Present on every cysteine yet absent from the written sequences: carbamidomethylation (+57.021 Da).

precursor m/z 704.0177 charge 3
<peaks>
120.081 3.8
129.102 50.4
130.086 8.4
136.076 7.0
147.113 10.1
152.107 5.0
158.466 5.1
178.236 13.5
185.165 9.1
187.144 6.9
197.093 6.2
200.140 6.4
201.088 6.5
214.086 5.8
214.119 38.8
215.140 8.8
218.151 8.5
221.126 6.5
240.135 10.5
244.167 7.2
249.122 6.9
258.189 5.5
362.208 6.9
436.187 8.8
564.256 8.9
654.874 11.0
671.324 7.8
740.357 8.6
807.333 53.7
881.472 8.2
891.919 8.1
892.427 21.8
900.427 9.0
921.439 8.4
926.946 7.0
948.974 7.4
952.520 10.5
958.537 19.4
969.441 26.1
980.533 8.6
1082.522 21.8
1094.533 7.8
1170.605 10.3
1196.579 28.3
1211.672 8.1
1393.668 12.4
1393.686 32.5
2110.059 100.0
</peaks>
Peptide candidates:
  KELAAEEEKLEAQMEYAK (confidence 0.90)
PTMs: none
Elemental formula: C91H148N22O33S
Mass error: +0.6 ppm
Share of listed intensity explained: 24%
Bonds covered: 6 of 17
Neutral mass: 2109.031 Da
Annotation: y1-H2O+ = 129.102; y1-NH3+ = 130.086; immonium Y = 136.076; y1+ = 147.113; y2-H2O+ = 200.140; y2+ = 218.151; b2-H2O+ = 240.135; b8+ = 900.427; y16++ = 926.946; y8+ = 969.441; y9+ = 1082.522

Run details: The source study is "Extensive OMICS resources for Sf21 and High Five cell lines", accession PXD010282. Species in the dataset: Spodoptera frugiperda and Trichoplusia ni. The sample: strain: High Five; material: cells; extract: tryptic peptides, high pH reversed-phase prefractionated; method: MaxQuant Andromeda peak list, HCD FTMS. Proteolysis was carried out with trypsin. Where isotope peaks gave a fragment's charge, it was converted to its singly charged m/z.